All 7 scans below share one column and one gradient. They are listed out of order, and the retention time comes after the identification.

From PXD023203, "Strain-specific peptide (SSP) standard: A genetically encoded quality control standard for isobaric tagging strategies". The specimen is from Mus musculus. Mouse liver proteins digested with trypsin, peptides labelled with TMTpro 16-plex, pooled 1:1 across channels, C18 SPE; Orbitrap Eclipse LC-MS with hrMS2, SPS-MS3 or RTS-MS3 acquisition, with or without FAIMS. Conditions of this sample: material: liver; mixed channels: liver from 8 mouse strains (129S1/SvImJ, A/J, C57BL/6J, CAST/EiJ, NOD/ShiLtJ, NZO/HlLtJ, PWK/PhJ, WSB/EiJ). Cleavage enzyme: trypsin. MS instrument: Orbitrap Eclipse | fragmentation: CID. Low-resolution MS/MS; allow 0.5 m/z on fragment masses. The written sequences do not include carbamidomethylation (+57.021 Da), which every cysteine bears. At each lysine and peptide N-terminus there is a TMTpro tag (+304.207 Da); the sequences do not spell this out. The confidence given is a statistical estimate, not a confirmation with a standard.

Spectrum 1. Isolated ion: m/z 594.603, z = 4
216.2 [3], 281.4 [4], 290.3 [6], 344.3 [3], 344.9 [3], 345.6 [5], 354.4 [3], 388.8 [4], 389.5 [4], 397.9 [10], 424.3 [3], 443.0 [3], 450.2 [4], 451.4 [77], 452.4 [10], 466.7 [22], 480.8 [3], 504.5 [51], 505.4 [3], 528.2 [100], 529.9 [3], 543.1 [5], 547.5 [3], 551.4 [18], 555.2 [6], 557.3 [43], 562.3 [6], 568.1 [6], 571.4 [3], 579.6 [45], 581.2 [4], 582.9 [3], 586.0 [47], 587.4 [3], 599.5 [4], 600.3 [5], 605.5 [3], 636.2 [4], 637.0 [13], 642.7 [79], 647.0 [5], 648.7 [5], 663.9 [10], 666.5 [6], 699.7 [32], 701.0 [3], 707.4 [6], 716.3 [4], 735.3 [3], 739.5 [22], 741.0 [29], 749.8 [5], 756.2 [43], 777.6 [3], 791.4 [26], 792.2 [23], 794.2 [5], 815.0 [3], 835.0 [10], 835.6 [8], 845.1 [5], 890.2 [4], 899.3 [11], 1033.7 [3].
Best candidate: QKQDAFALASQQK
Chance of being right: 0.99
Matched peaks:
451.4,y1
579.6,y2
707.4,y3
397.9,y4++
663.9,b6++
699.7,b7++
791.4,b9++
835.0,b10++
899.3,b11++
756.2,b8++ or y11++
452.4,y1 isotope
Eluted at 64.4 min

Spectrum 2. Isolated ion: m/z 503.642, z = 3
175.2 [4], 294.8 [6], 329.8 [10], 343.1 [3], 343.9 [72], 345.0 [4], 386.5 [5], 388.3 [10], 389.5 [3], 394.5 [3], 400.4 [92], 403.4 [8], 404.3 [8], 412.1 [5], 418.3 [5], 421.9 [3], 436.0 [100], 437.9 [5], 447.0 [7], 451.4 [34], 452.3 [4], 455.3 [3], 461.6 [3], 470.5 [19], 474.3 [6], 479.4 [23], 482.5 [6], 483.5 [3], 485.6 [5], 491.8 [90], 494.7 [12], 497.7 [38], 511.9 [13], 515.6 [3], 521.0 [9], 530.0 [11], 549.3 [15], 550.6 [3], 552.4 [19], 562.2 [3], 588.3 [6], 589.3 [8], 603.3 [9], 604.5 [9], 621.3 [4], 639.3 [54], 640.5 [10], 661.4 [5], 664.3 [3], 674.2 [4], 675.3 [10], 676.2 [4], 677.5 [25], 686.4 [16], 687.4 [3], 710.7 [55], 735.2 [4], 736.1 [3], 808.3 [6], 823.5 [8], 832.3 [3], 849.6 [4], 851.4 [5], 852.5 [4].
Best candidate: MIHLASTK
Chance of being right: 0.99
Matched peaks:
451.4,y1
552.4,y2
639.3,y3
710.7,y4
823.5,y5
549.3,b2
686.4,b3
343.9,b3++
400.4,b4++
436.0,b5++
479.4,b6++
530.0,b7++
621.3,y3-H2O
403.4,y5-H2O++
470.5,b6-H2O++
521.0,b7-H2O++
497.7,precursor-H2O+++
452.3,y1 isotope
640.5,y3 isotope
687.4,b3 isotope
Eluted at 57.3 min

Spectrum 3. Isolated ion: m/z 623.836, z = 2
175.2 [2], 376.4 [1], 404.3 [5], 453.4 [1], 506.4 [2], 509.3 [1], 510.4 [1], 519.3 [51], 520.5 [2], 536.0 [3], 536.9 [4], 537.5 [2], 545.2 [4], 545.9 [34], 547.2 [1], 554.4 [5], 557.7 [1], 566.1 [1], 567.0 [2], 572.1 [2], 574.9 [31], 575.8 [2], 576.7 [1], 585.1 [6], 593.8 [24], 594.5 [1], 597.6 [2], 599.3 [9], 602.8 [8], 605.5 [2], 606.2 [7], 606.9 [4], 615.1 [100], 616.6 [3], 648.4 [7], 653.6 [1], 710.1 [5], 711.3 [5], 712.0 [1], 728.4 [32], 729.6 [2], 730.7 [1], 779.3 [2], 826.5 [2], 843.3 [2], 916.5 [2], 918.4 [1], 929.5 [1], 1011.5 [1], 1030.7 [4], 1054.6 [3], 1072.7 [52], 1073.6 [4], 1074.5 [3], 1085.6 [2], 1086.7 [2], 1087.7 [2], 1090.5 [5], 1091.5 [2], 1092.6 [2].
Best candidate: VDEMHRR
Chance of being right: 0.99
Matched peaks:
599.3,y4
728.4,y5
404.3,b1
519.3,b2
648.4,b3
779.3,b4
916.5,b5
1072.7,b6
536.9,b6++
1054.6,b6-H2O
615.1,precursor-H2O++
1073.6,b6 isotope
Eluted at 5.4 min

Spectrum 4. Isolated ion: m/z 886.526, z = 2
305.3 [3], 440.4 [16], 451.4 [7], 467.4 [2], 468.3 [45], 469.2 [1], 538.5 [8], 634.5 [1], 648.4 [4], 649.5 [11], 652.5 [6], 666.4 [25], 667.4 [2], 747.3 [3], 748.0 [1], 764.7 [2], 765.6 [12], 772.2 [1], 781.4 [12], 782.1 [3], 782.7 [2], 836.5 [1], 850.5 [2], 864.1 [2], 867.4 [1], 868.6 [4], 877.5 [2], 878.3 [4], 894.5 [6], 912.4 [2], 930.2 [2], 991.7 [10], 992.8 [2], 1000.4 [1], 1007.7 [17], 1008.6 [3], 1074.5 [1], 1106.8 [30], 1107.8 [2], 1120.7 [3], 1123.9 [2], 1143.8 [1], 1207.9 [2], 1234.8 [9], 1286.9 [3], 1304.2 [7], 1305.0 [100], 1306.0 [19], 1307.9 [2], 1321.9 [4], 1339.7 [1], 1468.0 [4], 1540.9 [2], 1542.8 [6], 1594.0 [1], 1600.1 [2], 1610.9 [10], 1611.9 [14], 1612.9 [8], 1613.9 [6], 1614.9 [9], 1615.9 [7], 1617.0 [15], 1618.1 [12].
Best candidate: YPSIIIDQSK
Chance of being right: 0.99
Matched peaks:
451.4,y1
538.5,y2
666.4,y3
781.4,y4
894.5,y5
1007.7,y6
1120.7,y7
1207.9,y8
1305.0,y9
468.3,b1
652.5,b3
765.6,b4
991.7,b6
1106.8,b7
1234.8,b8
1321.9,b9
648.4,y3-H2O
649.5,y3-NH3
1286.9,y9-H2O
440.4,a1
469.2,b1 isotope
667.4,y3 isotope
992.8,b6 isotope
1008.6,y6 isotope
1107.8,b7 isotope
1306.0,y9 isotope
Eluted at 84.1 min

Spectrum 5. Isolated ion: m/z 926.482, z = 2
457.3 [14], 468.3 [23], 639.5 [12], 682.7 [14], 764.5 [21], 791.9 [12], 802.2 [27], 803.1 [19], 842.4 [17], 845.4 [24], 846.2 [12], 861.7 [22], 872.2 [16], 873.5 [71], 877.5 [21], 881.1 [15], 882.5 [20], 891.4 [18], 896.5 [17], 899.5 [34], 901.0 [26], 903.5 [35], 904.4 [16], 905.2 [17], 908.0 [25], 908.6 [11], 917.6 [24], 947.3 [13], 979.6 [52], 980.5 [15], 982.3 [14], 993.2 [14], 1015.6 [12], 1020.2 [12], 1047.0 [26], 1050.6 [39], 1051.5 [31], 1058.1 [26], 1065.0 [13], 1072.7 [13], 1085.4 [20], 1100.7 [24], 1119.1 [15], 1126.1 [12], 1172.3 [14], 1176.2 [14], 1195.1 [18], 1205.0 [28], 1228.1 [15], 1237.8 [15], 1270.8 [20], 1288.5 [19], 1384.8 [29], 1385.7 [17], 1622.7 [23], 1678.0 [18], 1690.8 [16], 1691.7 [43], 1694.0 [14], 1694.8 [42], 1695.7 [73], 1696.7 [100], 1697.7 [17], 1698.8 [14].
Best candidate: YNGYAPSIGYLSSR
Chance of being right: 0.99
Matched peaks:
882.5,y8
979.6,y9
1050.6,y10
1270.8,y12
1384.8,y13
468.3,b1
639.5,b3
873.5,b5
1678.0,b13
845.4,a5
917.6,precursor-H2O++
980.5,y9 isotope
1051.5,y10 isotope
1385.7,y13 isotope
Eluted at 82.1 min

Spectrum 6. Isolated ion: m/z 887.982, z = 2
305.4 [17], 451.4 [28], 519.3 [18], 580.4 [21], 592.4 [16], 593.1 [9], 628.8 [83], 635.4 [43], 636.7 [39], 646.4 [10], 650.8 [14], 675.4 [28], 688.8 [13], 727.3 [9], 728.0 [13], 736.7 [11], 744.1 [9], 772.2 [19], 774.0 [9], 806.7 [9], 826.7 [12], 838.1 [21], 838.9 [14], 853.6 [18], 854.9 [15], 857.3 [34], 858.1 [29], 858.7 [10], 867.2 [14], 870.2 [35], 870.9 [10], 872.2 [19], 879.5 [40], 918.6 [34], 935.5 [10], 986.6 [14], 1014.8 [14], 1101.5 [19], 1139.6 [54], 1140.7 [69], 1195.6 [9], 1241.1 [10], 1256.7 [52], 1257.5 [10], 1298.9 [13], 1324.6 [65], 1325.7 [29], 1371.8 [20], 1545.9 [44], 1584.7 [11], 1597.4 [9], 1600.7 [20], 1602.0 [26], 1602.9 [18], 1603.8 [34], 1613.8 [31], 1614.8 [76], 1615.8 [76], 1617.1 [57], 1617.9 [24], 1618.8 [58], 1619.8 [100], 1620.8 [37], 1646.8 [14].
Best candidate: VDRNENYEK
Chance of being right: 0.99
Matched peaks:
451.4,y1
580.4,y2
857.3,y4
986.6,y5
1256.7,y7
628.8,y7++
1371.8,y8
519.3,b2
675.4,b3
918.6,b5
1195.6,b7
1324.6,b8
879.5,precursor-H2O++
1257.5,y7 isotope
1325.7,b8 isotope
Eluted at 16.7 min

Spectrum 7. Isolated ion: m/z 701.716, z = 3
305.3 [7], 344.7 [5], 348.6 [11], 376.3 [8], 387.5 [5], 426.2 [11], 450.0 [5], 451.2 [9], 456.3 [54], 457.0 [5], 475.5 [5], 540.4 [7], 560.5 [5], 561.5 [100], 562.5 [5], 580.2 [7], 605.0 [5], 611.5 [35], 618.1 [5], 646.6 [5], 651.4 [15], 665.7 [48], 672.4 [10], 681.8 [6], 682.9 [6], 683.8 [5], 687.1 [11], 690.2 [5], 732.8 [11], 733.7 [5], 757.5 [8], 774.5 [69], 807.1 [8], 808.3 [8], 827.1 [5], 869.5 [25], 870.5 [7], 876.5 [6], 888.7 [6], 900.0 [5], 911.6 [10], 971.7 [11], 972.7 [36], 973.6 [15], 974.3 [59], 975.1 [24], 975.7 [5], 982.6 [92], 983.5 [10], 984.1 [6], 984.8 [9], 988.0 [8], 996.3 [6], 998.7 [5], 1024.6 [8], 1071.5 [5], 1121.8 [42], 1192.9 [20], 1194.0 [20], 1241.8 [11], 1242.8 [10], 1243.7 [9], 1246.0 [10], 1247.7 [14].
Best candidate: WNTYIPLHYCK
Chance of being right: 0.99
Matched peaks:
451.2,y1
611.5,y2
774.5,y3
911.6,y4
456.3,y4++
1024.6,y5
1121.8,y6
561.5,y6++
618.1,y7++
807.1,y10++
869.5,b4
982.6,b5
540.4,b6++
1192.9,b7
665.7,b8++
827.1,b10++
757.5,y3-NH3
870.5,b4 isotope
983.5,b5 isotope
Eluted at 84.5 min